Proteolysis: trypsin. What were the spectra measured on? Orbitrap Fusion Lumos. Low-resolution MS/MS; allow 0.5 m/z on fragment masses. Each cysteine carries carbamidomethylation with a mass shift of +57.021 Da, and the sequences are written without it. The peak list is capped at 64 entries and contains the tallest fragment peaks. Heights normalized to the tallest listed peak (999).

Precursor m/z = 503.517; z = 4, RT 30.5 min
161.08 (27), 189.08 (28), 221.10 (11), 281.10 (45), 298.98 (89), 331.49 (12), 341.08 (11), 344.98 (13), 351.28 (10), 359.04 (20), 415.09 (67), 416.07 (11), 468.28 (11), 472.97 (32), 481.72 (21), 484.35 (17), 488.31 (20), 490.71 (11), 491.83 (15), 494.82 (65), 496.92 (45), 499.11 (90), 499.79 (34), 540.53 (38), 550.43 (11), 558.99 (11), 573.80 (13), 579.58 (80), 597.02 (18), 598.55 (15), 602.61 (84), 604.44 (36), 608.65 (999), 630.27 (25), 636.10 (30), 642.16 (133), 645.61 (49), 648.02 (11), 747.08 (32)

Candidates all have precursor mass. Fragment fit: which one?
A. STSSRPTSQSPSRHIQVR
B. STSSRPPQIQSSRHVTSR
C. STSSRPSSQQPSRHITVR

A

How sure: very high, 99%
Identified fragments:
161.08 → a2+
189.08 → b2+
496.92 → y8++
499.11 → prec-H2O++++
540.53 → y9++
579.58 → y15+++
602.61 → b12++ or y16-H2O+++
604.44 → y10++
608.65 → y16+++
642.16 → y17+++
747.08 → y13++